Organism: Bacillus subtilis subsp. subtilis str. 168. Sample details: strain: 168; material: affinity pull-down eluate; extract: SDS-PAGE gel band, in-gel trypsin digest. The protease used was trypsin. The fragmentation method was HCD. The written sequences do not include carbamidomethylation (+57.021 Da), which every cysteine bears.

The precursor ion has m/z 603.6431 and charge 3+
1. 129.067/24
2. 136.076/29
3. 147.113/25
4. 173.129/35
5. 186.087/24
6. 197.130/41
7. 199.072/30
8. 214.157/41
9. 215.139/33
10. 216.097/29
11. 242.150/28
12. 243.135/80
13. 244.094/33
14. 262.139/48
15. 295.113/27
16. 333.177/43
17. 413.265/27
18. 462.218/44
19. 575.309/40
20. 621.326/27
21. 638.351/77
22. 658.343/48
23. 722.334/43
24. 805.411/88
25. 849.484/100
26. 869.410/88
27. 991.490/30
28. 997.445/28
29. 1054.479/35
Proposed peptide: QLLEATVGQFM[Oxidation]IEADK
Confidence: 0.99
PTMs: oxidation on M11 | Molecular formula: C79H129N19O27S | Share of listed intensity explained: 65% | Cleavages seen: 9 of 15 | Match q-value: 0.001 | Source protein: Cyclic di-AMP receptor B (darB, O31698) | Location: 8-23 | Measured neutral mass: 1807.907 Da | Peptide ends: one end was not made by the enzyme
Fragment ions:
y7-CH4SO: 805.411
y7: 869.410
internal LE: 243.135
b6-H2O: 638.351
y6-CH4SO: 658.343
y2: 262.139
y4: 462.218
y6: 722.334
y3: 333.177
a2: 214.157
y5: 575.309
y9: 1054.479
internal LE-CO: 215.139
b2: 242.150
internal FM[Oxidation]: 295.113
y1: 147.113
internal GQ: 186.087